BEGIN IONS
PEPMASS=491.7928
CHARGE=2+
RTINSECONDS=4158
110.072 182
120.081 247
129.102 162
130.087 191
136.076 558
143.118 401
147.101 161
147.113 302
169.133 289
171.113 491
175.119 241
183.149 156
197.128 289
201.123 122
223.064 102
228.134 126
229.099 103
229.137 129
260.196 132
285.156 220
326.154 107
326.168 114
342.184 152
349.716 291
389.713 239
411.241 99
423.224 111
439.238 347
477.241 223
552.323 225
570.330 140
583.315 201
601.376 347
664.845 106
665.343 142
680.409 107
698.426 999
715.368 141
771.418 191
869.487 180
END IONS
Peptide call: LGNPPMIIK
Probability correct: 99%
PTMs: none | Formula: C45H79N11O11S | Calculated monoisotopic mass: 981.5681 Da | Mass error: +3.0 ppm | Matched intensity: 50% | Backbone bonds with an ion: 6 of 8 | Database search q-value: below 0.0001 | Protein match: AAA+ ATPase domain-containing protein (CHLRE_16g685450v5, A0A2K3CUR8) | Location: 2871-2879 | Organism: Chlamydomonas reinhardtii | Order taken from the database: P5-I7
Fragment annotation: 698.426 y_6 | 171.113 b_2 | 143.118 a_2 | 601.376 y_5 | 439.238 internal PPMI | 147.113 y_1 | 349.716 y_6²⁺ | 552.323 internal PPMII | 285.156 b_3 | 130.087 y_1-NH3 | 869.487 y_8 | 129.102 y_1-H2O | 342.184 internal PMI | 260.196 y_2 | 326.154 internal PPM

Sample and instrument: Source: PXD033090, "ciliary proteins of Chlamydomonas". Sample source (organism): Chlamydomonas reinhardtii. Experimental condition: strain: 21gr (CC-1690, mt+); genotype: wild type; material: cilia. Digestion: trypsin. Fragment spectra were generated by HCD and measured on Q Exactive HF.